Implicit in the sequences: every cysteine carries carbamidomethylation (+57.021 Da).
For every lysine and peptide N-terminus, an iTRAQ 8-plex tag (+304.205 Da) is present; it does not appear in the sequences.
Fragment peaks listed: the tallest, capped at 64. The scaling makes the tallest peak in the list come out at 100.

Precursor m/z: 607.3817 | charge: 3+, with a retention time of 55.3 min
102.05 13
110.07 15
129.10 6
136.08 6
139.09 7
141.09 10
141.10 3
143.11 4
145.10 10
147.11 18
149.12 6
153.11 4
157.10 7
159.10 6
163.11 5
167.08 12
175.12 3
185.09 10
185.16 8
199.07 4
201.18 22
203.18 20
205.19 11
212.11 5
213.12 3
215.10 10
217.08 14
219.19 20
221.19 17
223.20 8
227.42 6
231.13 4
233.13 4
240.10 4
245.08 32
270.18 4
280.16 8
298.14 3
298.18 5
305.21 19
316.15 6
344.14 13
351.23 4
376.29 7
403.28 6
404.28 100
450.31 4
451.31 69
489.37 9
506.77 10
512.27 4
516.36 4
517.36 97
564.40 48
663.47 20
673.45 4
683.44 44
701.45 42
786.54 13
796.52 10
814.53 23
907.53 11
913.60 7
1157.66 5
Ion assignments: y1 +K (451.31), y2 +L (564.40), y3 +V (663.47), y5 +N(deam)E (907.53), b1 +V (404.28), b2 +L (517.36), b4 +PS (701.45), b5 +I (814.53), b6 +V (913.60), b8 +N(deam)E (1157.66), b4-H2O (683.44), b5-H2O (796.52), a1 (376.29), a2 (489.37), a4 (673.45), PS-CO internal (157.10), PS-H2O internal (167.08), PS internal (185.09), VN(deam) internal (215.10), N(deam)E-CO internal (217.08), N(deam)E internal (245.08), VN(deam)E internal (344.14), PSIVN(deam) internal (512.27), immonium E (102.05), tag ion (305.21)
Possible identities: {"VLPSIVN(deam)EVLK": "95%"}
PTMs: deamidation on N7
Matched intensity: 67%
Bond coverage: 8 of 10
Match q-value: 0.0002
Order taken from the database: P3-S4, N7-E8

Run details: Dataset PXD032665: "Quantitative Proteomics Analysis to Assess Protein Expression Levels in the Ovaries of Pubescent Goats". The sample under study is from Capra hircus. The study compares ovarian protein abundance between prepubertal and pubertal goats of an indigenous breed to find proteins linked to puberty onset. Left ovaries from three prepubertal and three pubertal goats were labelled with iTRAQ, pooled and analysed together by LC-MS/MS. Digestion enzyme: trypsin. MS instrument: Q Exactive HF.